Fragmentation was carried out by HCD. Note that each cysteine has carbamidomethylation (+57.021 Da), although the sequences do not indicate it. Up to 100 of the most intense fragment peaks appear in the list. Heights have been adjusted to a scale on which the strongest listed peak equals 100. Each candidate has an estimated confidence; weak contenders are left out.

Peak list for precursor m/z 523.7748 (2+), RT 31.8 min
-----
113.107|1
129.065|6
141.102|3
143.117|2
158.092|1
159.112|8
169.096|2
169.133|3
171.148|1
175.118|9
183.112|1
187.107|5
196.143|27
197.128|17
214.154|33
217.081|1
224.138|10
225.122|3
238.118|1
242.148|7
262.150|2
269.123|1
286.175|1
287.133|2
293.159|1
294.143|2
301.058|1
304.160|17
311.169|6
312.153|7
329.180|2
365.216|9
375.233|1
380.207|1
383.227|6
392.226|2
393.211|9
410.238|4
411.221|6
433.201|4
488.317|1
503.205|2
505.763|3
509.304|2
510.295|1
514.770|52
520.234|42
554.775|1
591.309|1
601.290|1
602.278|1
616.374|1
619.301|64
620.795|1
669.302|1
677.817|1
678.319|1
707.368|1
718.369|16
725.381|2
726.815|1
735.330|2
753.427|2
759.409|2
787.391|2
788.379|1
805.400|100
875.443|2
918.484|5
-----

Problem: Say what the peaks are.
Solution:
- y1-NH3, 158.092
- internal-SV-CO, 159.112
- internal-SV-H2O, 169.096
- y1, 175.118
- internal-SV, 187.107
- a2, 214.154
- internal-SE, 217.081
- b2-H2O, 224.138
- b2-NH3, 225.122
- b2, 242.148
- internal-SVV, 286.175
- y2-NH3, 287.133
- y2, 304.160
- b3-H2O, 311.169
- b3-NH3, 312.153
- b3, 329.180
- b4-H2O, 410.238
- b4-NH3, 411.221
- y3, 433.201
- y4-NH3, 503.205
- b5-H2O, 509.304
- parent-H2O²⁺, 514.770
- y4, 520.234
- y5-H2O, 601.290
- y5-NH3, 602.278
- y5, 619.301
- y6, 718.369
- b7-H2O, 725.381
- y7-H2O, 787.391
- y7-NH3, 788.379
- y7, 805.400
- y8, 918.484

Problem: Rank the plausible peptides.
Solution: QISVVSEER 99%

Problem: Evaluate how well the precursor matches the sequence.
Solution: Theoretical m/z = 523.7775, thus error = -5.1 ppm.

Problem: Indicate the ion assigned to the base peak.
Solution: The peak at m/z 805.400 comes from y7, that is, the last 7 residues (SVVSEER), charge 1+.

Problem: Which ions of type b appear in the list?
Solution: b2 and b3.